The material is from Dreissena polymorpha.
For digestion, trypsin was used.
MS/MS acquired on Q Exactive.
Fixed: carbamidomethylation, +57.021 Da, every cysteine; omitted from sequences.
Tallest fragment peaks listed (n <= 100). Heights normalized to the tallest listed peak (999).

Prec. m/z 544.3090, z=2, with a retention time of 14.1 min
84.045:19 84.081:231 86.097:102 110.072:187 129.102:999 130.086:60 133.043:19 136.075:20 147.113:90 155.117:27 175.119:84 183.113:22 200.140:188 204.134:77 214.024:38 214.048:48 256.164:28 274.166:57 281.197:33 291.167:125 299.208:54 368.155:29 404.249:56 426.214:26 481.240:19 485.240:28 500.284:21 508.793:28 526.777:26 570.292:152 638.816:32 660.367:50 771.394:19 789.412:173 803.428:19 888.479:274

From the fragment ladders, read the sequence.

Precursor m/z 544.3090, charge 2+, neutral mass 1086.603 Da.

The y ions, taken from the C-terminus, build up from water plus a proton (19.018):
y1 147.113: +128.095 = K
y2 204.134: +57.021 = G
y3 291.167: +87.033 = S
y4 404.249: +113.082 = L/I
y6 660.367: +256.118 = a mass that would fit Q + Q
y7 789.412: +129.045 = E
y8 888.479: +99.067 = V
Remaining mass between the last y ion and MH+: 199.13 = a gap, perhaps A + K

b ions, from the N-terminus, starting at a proton (1.007):
b2 200.140: +199.133 = a gap, perhaps A + K
b3 299.208: +99.068 = V

These steps get as far as <gap 199.133>VE<gap 256.118>LSGK, leaving the gaps open. L is written for L/I.

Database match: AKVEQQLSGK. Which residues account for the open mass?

AK accounts for the 199.133 gap (calc. 199.132).
QQ accounts for the 256.118 gap (calc. 256.117).
Whole peptide: calculated 1086.603 Da, measured 1086.603.

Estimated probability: 0.99
What each peak is: 129.102 = y1-18; 888.479 = y8; 84.081 = imm K-17; 200.140 = b2; 789.412 = y7; 291.167 = y3; 86.097 = imm L/I; 147.113 = y1; 204.134 = y2; 130.086 = y1-17; 404.249 = y4; 299.208 = b3; 660.367 = y6; 281.197 = b3-18; 508.793 = y9^2; 183.113 = b2-17; 771.394 = y7-18; 84.045 = imm E-18